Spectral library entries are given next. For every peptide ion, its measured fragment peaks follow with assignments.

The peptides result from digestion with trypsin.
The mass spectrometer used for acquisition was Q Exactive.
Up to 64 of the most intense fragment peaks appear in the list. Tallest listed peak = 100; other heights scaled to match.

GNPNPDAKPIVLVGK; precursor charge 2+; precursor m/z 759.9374
Peak: 101.072 / 6.7
Peak: 110.072 / 12.8
Peak: 129.103 / 38.6 <y1-H2O+>
Peak: 130.087 / 9.3 <y1-NH3+>
Peak: 136.075 / 9.4
Peak: 147.077 / 7.9
Peak: 147.113 / 22.1 <y1+>
Peak: 167.082 / 15.4
Peak: 172.072 / 16.9 <b2+>
Peak: 175.119 / 26.4
Peak: 183.150 / 14.5
Peak: 184.108 / 26.0
Peak: 185.165 / 16.2
Peak: 186.124 / 9.4 <y2-H2O+>
Peak: 187.109 / 9.3 <y2-NH3+>
Peak: 204.135 / 46.5 <y2+>
Peak: 211.144 / 18.0
Peak: 212.103 / 100.0
Peak: 213.087 / 7.3
Peak: 213.160 / 10.9
Peak: 224.068 / 9.1
Peak: 226.120 / 13.2
Peak: 231.117 / 7.3
Peak: 257.125 / 6.7
Peak: 258.109 / 8.1
Peak: 260.198 / 7.1
Peak: 269.125 / 7.3 <b3+>
Peak: 272.170 / 7.2
Peak: 284.128 / 8.0
Peak: 297.157 / 6.9
Peak: 299.063 / 7.5
Peak: 303.204 / 25.0 <y3+>
Peak: 310.214 / 6.7 <int PIV>
Peak: 314.173 / 12.4
Peak: 331.236 / 9.5
Peak: 366.141 / 12.1 <b4-NH3+>
Peak: 400.220 / 43.3
Peak: 412.215 / 17.3
Peak: 416.286 / 12.4 <y4+>
Peak: 423.293 / 8.7
Peak: 428.256 / 9.9
Peak: 429.235 / 9.6
Peak: 442.278 / 15.4
Peak: 460.277 / 8.3
Peak: 472.283 / 8.8
Peak: 482.261 / 11.6
Peak: 500.275 / 17.3
Peak: 529.265 / 7.6
Peak: 558.269 / 13.0
Peak: 568.857 / 43.5 <y11++>
Peak: 625.883 / 9.1 <y12++>
Peak: 665.889 / 7.6 <y13-NH3++>
Peak: 666.396 / 8.3 <y13-NH3++ 13C>
Peak: 674.405 / 40.2 <y13++>
Peak: 721.418 / 9.3
Peak: 725.494 / 43.4 <y7+>
Peak: 742.409 / 7.9
Peak: 834.518 / 10.1
Peak: 842.511 / 40.1
Peak: 848.369 / 7.1
Peak: 924.626 / 12.6 <y9+>
Peak: 933.579 / 14.5
Peak: 1136.706 / 60.4 <y11+>
Peak: 1306.578 / 8.4
Match confidence: near certain, 99%

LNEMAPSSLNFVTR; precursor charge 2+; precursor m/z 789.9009
Peak: 101.072 / 2.2
Peak: 104.053 / 4.7 <Imm-M>
Peak: 110.072 / 5.6
Peak: 120.081 / 3.6 <Imm-F>
Peak: 129.103 / 4.2
Peak: 130.086 / 2.3
Peak: 136.076 / 8.2
Peak: 147.113 / 3.5
Peak: 156.077 / 4.1
Peak: 159.092 / 3.6
Peak: 171.113 / 2.7
Peak: 175.119 / 5.7 <y1+>
Peak: 183.113 / 5.1
Peak: 185.092 / 2.5 <int PS>
Peak: 193.098 / 2.1
Peak: 199.108 / 4.9
Peak: 200.139 / 3.0 <a2+>
Peak: 203.103 / 2.7
Peak: 211.108 / 5.8 <b2-NH3+>
Peak: 216.099 / 2.2 <int NE-CO>
Peak: 226.084 / 2.7 <int NE-H2O>
Peak: 226.119 / 2.3
Peak: 227.102 / 10.1
Peak: 228.135 / 23.5 <b2+>
Peak: 244.093 / 13.0 <int NE>
Peak: 254.151 / 2.1
Peak: 261.091 / 2.9 <int EM>
Peak: 276.166 / 2.9 <y2+>
Peak: 284.197 / 3.7
Peak: 299.173 / 2.5
Peak: 329.182 / 2.4 <a3+>
Peak: 340.151 / 6.1 <b3-NH3+>
Peak: 357.177 / 25.3 <b3+>
Peak: 358.107 / 2.8
Peak: 375.134 / 10.0 <int NEM>
Peak: 381.171 / 2.7
Peak: 383.193 / 3.2
Peak: 390.166 / 4.9
Peak: 395.194 / 6.0
Peak: 428.215 / 3.2
Peak: 429.145 / 3.1
Peak: 446.171 / 6.5 <int NEMA>
Peak: 461.203 / 3.2
Peak: 466.232 / 2.8
Peak: 471.188 / 2.4 <b4-NH3+>
Peak: 488.218 / 3.7 <b4+>
Peak: 510.778 / 4.9 <y9++>
Peak: 514.234 / 2.2
Peak: 559.252 / 2.5 <b5+>
Peak: 636.352 / 3.5 <y5+>
Peak: 685.426 / 13.8
Peak: 749.440 / 2.0
Peak: 798.511 / 5.1
Peak: 836.461 / 4.0 <y7+>
Peak: 923.497 / 5.6 <y8+>
Peak: 929.551 / 4.3
Peak: 1000.590 / 3.5
Peak: 1002.538 / 3.1 <y9-H2O+>
Peak: 1003.528 / 4.8 <y9-NH3+>
Peak: 1020.549 / 100.0 <y9+>
Peak: 1091.586 / 26.5 <y10+>
Peak: 1163.650 / 4.4
Peak: 1222.628 / 11.9 <y11+>
Peak: 1351.671 / 5.3 <y12+>
Match confidence: near certain, 99%

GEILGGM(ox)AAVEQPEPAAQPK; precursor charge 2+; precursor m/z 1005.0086
Peak: 129.103 / 11.1 <y1-H2O+>
Peak: 147.113 / 8.8 <y1+>
Peak: 175.119 / 14.6
Peak: 187.072 / 19.5 <b2+>
Peak: 201.124 / 6.2
Peak: 204.135 / 16.8
Peak: 226.154 / 8.4 <y2-H2O+>
Peak: 227.103 / 7.6 <int PE>
Peak: 228.135 / 6.4 <int LGG>
Peak: 233.129 / 6.3
Peak: 240.135 / 6.3 <int PAA>
Peak: 244.166 / 42.9 <y2+>
Peak: 262.086 / 10.4 <int GGM(ox)>
Peak: 272.160 / 9.7 <a3+>
Peak: 300.156 / 46.7 <b3+>
Peak: 318.145 / 7.1
Peak: 333.124 / 9.6 <int GGM(ox)A>
Peak: 354.214 / 10.5 <y3-H2O+>
Peak: 355.198 / 10.2 <y3-NH3+>
Peak: 357.176 / 13.0 <int VEQ>
Peak: 367.198 / 9.8
Peak: 368.193 / 28.6 <int PAAQ>
Peak: 372.227 / 10.4 <y3+>
Peak: 375.171 / 7.6 <int LGGM(ox)>
Peak: 404.159 / 16.3
Peak: 414.198 / 8.2
Peak: 418.212 / 6.7
Peak: 443.263 / 11.5 <y4+>
Peak: 464.252 / 100.0
Peak: 466.240 / 7.6
Peak: 503.230 / 11.5
Peak: 506.226 / 8.8
Peak: 513.268 / 11.1
Peak: 517.244 / 6.7
Peak: 546.289 / 6.3
Peak: 594.289 / 25.0 <int PEPAAQ>
Peak: 610.320 / 7.0 <b7-CH4SO+>
Peak: 611.352 / 69.9 <y6+>
Peak: 617.326 / 9.7
Peak: 632.270 / 10.5
Peak: 674.323 / 9.0 <b7+>
Peak: 690.345 / 7.3
Peak: 717.358 / 6.4 <a8+>
Peak: 745.358 / 8.7 <b8+>
Peak: 752.396 / 9.9 <b9-CH4SO+>
Peak: 816.390 / 8.0 <b9+>
Peak: 837.448 / 88.4 <y8+>
Peak: 872.045 / 8.0
Peak: 906.424 / 6.3
Peak: 925.499 / 8.4
Peak: 932.138 / 7.0
Peak: 947.497 / 6.4 <y9-H2O+>
Peak: 948.480 / 23.6 <y9-NH3+>
Peak: 965.503 / 12.4 <y9+>
Peak: 987.504 / 8.3
Peak: 1076.531 / 7.0 <y10-H2O+>
Peak: 1094.549 / 41.2 <y10+>
Peak: 1193.618 / 35.1 <y11+>
Peak: 1264.657 / 28.0 <y12+>
Peak: 1335.691 / 19.5 <y13+>
Peak: 1361.648 / 28.3
Peak: 1532.799 / 13.3
Peak: 1533.778 / 8.1
Peak: 1596.767 / 9.2 <y16+>
Match confidence: near certain, 99%

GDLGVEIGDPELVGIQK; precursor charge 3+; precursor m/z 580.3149
Peak: 101.072 / 20.9 <Imm-Q>
Peak: 102.055 / 17.4 <Imm-E>
Peak: 104.053 / 17.6
Peak: 110.072 / 45.0
Peak: 120.081 / 61.5
Peak: 127.050 / 15.6
Peak: 129.066 / 13.4
Peak: 129.102 / 62.3 <y1-H2O+>
Peak: 130.087 / 17.0 <y1-NH3+>
Peak: 136.076 / 36.8
Peak: 143.118 / 54.2
Peak: 147.113 / 39.1 <y1+>
Peak: 157.097 / 27.2
Peak: 157.133 / 17.1
Peak: 169.134 / 13.9
Peak: 171.113 / 58.9
Peak: 173.056 / 20.0 <b2+>
Peak: 173.129 / 13.6
Peak: 175.119 / 25.8
Peak: 185.165 / 13.2
Peak: 187.108 / 100.0
Peak: 197.128 / 29.4
Peak: 199.108 / 28.6
Peak: 199.181 / 13.4
Peak: 201.124 / 33.1
Peak: 215.103 / 13.2
Peak: 215.139 / 41.7
Peak: 225.124 / 19.1
Peak: 227.103 / 70.2
Peak: 228.134 / 15.6
Peak: 229.119 / 19.6
Peak: 233.165 / 16.6
Peak: 240.135 / 13.4
Peak: 243.135 / 14.6
Peak: 257.161 / 19.1 <y2-H2O+>
Peak: 258.145 / 41.6 <a3+>
Peak: 270.180 / 21.5 <int LGV>
Peak: 275.172 / 33.7 <y2+>
Peak: 286.140 / 46.1 <b3+>
Peak: 299.173 / 13.8 <int GIQ>
Peak: 340.188 / 38.2 <int PEL>
Peak: 343.162 / 29.9 <b4+>
Peak: 399.223 / 18.4 <int LGVE>
Peak: 414.235 / 22.3
Peak: 442.274 / 47.1
Peak: 442.769 / 32.9
Peak: 445.277 / 89.1 <y4+>
Peak: 512.235 / 13.4
Peak: 544.347 / 69.8 <y5+>
Peak: 571.267 / 18.7
Peak: 599.375 / 13.1
Peak: 600.386 / 17.7
Peak: 601.389 / 24.7
Peak: 649.331 / 14.2
Peak: 657.433 / 52.2 <y6+>
Peak: 684.354 / 15.7 <b7+>
Peak: 786.474 / 25.5 <y7+>
Peak: 789.472 / 18.6
Peak: 883.526 / 61.5 <y8+>
Peak: 890.517 / 38.5
Peak: 943.530 / 13.6
Peak: 944.536 / 25.8
Peak: 989.568 / 28.7
Peak: 1055.579 / 22.8 <y10+>
Match confidence: near certain, 99%

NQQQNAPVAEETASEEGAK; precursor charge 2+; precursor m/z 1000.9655
Peak: 101.072 / 8.4 <Imm-Q>
Peak: 126.055 / 5.5
Peak: 132.077 / 12.5
Peak: 138.055 / 17.7
Peak: 168.066 / 10.8
Peak: 175.119 / 4.1
Peak: 186.075 / 5.7
Peak: 204.087 / 19.8
Peak: 226.083 / 12.0 <b2-NH3+>
Peak: 240.098 / 7.9
Peak: 243.109 / 32.0 <b2+>
Peak: 257.125 / 10.3 <int QQ>
Peak: 260.135 / 5.4
Peak: 275.172 / 9.2 <y3+>
Peak: 314.145 / 4.2 <int QNA>
Peak: 336.131 / 4.0
Peak: 337.114 / 9.1
Peak: 353.158 / 5.1 <b3-H2O+>
Peak: 354.141 / 17.9 <b3-NH3+>
Peak: 371.168 / 26.9 <b3+>
Peak: 388.194 / 6.2
Peak: 404.214 / 8.7 <y4+>
Peak: 424.195 / 4.2
Peak: 425.178 / 7.8
Peak: 442.205 / 5.0 <int QQNA>
Peak: 465.176 / 5.2
Peak: 482.199 / 7.3 <b4-NH3+>
Peak: 499.226 / 10.7 <b4+>
Peak: 526.251 / 5.0 <int PVAEE>
Peak: 533.260 / 5.9 <y5+>
Peak: 553.237 / 4.8
Peak: 579.217 / 5.6
Peak: 580.246 / 4.6
Peak: 596.244 / 7.2 <b5-NH3+>
Peak: 613.269 / 6.1 <b5+>
Peak: 620.290 / 18.0 <y6+>
Peak: 633.228 / 5.1
Peak: 649.270 / 5.4
Peak: 650.254 / 10.9
Peak: 659.314 / 3.7 <y13++>
Peak: 667.280 / 18.1 <b6-NH3+>
Peak: 684.307 / 24.5 <b6+>
Peak: 691.326 / 11.1 <y7+>
Peak: 792.375 / 15.3 <y8+>
Peak: 870.905 / 5.3 <y17-H2O++>
Peak: 902.458 / 4.1
Peak: 921.420 / 12.3 <y9+>
Peak: 958.559 / 23.7
Peak: 982.490 / 4.8
Peak: 983.486 / 4.9
Peak: 984.542 / 7.8
Peak: 1043.450 / 3.8
Peak: 1050.461 / 14.6 <y10+>
Peak: 1121.498 / 30.2 <y11+>
Peak: 1123.526 / 5.2
Peak: 1220.566 / 5.2 <y12+>
Peak: 1299.611 / 7.6 <y13-H2O+>
Peak: 1317.620 / 100.0 <y13+>
Peak: 1326.620 / 23.5
Peak: 1388.657 / 21.7 <y14+>
Peak: 1472.674 / 4.5
Peak: 1502.700 / 18.8 <y15+>
Peak: 1613.743 / 7.9 <y16-NH3+>
Peak: 1630.764 / 5.4 <y16+>
Match confidence: near certain, 99%

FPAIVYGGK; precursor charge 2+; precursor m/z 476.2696
Peak: 102.055 / 1.3
Peak: 103.055 / 4.5
Peak: 104.053 / 1.5
Peak: 110.072 / 5.6
Peak: 120.081 / 100.0 <Imm-F>
Peak: 129.103 / 15.4 <y1-H2O+>
Peak: 130.087 / 5.4 <y1-NH3+>
Peak: 133.086 / 5.3
Peak: 136.076 / 8.8 <Imm-Y>
Peak: 141.102 / 33.9 <int PA-CO>
Peak: 143.118 / 1.3
Peak: 147.113 / 9.8 <y1+>
Peak: 155.081 / 1.4
Peak: 157.133 / 6.2 <int AI-CO>
Peak: 169.097 / 48.8 <int PA>
Peak: 169.133 / 1.4
Peak: 173.129 / 8.3
Peak: 175.120 / 6.7
Peak: 177.112 / 1.4
Peak: 185.129 / 11.5 <int AI>
Peak: 185.165 / 1.6 <int IV-CO>
Peak: 186.124 / 5.2 <y2-H2O+>
Peak: 187.146 / 1.4
Peak: 197.129 / 1.5
Peak: 201.123 / 6.3
Peak: 202.082 / 5.1
Peak: 204.135 / 12.6 <y2+>
Peak: 207.112 / 4.5
Peak: 211.144 / 1.3
Peak: 213.159 / 2.8 <int IV>
Peak: 215.139 / 3.3
Peak: 217.134 / 25.4 <a2+>
Peak: 233.151 / 1.2
Peak: 235.144 / 2.5 <int VY-CO>
Peak: 243.136 / 1.2
Peak: 245.129 / 17.5 <b2+>
Peak: 249.674 / 1.5
Peak: 254.187 / 1.5
Peak: 259.105 / 4.2
Peak: 260.088 / 2.8
Peak: 261.132 / 1.3
Peak: 261.156 / 32.7 <y3+>
Peak: 263.140 / 2.6 <int VY>
Peak: 277.115 / 2.6
Peak: 282.181 / 20.5 <int PAI>
Peak: 284.197 / 9.8 <int AIV>
Peak: 316.165 / 8.4 <b3+>
Peak: 320.161 / 1.2 <int VYG>
Peak: 353.254 / 3.2
Peak: 381.251 / 9.6 <int PAIV>
Peak: 401.254 / 2.8
Peak: 402.735 / 57.7 <y8++>
Peak: 406.211 / 1.5 <y4-H2O+>
Peak: 424.220 / 58.0 <y4+>
Peak: 498.343 / 5.3
Peak: 516.316 / 3.3
Peak: 523.288 / 43.7 <y5+>
Peak: 544.316 / 2.6 <int PAIVY>
Peak: 636.372 / 45.9 <y6+>
Peak: 707.409 / 71.8 <y7+>
Peak: 709.406 / 4.3
Peak: 715.435 / 1.4
Peak: 785.455 / 3.2
Peak: 804.463 / 20.1 <y8+>
Match confidence: near certain, 99%